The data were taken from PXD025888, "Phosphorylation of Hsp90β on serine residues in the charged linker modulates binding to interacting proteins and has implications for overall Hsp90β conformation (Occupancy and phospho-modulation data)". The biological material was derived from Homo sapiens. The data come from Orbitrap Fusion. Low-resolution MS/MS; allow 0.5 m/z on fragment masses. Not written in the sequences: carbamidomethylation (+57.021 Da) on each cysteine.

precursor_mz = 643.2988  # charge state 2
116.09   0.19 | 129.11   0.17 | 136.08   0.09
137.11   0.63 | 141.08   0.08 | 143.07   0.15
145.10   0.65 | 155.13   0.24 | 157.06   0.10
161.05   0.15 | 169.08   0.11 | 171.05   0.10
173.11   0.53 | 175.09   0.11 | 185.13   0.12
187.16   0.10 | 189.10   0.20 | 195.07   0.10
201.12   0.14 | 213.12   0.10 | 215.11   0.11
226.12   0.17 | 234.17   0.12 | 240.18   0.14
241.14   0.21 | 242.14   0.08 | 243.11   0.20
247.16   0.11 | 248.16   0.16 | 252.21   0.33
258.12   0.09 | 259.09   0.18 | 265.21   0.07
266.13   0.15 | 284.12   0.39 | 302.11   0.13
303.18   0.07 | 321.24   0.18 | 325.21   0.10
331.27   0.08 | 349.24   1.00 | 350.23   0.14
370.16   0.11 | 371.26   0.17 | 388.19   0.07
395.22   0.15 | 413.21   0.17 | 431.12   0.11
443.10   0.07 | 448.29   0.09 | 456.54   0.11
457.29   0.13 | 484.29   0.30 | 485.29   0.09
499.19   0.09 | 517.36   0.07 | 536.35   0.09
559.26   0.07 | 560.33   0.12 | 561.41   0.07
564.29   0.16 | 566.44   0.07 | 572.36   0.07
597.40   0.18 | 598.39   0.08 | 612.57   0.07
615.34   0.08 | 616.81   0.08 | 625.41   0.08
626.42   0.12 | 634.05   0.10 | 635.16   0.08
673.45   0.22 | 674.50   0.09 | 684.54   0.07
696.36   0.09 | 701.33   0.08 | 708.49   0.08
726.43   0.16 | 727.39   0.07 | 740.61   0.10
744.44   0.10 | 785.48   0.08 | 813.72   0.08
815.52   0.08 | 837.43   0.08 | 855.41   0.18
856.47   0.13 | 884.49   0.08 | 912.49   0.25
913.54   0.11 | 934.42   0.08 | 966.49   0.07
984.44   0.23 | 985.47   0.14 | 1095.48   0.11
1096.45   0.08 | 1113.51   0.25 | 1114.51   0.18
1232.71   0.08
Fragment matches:
284.12 → y2 +EK(+8)
484.29 → y4 +AE
597.40 → y5 +L
726.43 → y6 +E
1113.51 → y9 +EEE
173.11 → b2 +TA
302.11 → b3 +E
431.12 → b4 +E
560.33 → b5 +E
137.11 → y1-H2O
266.13 → y2-H2O
395.22 → y3-H2O
708.49 → y6-H2O
837.43 → y7-H2O
966.49 → y8-H2O
1095.48 → y9-H2O
145.10 → a2
155.13 → y1 or b2-H2O
413.21 → y3 or b4-H2O
855.41 → y7 or b8-H2O
984.44 → y8 or b9-H2O
485.29 → y4 iso1
598.39 → y5 iso1
727.39 → y6 iso1
1114.51 → y9 iso1
Proposed peptides:
#1 TAEEEELAEEK(+8)	99%
Modified residues: a heavy SILAC label on K11; Chemical formula: C46[13C]6H84N10[15N]2O25; Calculated monoisotopic mass: 1284.5813 Da; Share of listed intensity explained: 36%; Protein's organism: Homo sapiens; Measured neutral mass: 1284.583 Da; Residues the ladder does not order: T1-A2, A8-E9, E10-K11